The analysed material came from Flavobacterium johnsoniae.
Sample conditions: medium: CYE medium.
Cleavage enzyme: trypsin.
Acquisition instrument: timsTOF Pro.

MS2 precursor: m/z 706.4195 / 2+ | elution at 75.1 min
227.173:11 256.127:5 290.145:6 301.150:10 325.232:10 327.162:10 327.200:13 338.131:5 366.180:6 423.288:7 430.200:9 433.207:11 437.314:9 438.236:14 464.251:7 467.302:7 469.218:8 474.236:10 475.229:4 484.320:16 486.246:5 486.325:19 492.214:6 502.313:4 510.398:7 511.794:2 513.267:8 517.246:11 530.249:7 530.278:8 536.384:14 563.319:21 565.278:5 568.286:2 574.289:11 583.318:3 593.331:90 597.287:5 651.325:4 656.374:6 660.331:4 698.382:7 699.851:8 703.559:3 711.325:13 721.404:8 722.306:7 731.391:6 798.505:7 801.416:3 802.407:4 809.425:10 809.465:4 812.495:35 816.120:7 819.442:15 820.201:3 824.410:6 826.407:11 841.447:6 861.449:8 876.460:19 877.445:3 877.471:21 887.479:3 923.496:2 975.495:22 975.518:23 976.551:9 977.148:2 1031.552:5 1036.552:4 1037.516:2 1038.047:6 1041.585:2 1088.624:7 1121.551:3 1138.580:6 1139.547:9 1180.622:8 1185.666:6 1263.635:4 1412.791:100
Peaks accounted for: y4 484.320; y6 656.374; y7 819.442; y8 876.460; y9 975.518; y10 1088.624; y11 1185.666; y11^2 593.331; b2 227.173; b4 437.314; b5 536.384; y4-NH3 467.302; y7-H2O 801.416; y7-NH3 802.407; y8 iso1 877.471
Call: ILPIVGYGDPVLR 0.99
PTMs: none
Molecular formula: C67H110N16O17
Mass error: +0.7 ppm
Intensity explained: 29%
Protein match: Peptide deformylase (def, A5FGV5)
Position in protein: 2-14
Taxon: Flavobacterium johnsoniae
Precursor neutral mass: 1410.824 Da
Stretches of unproven order: G8-D9, P10-R13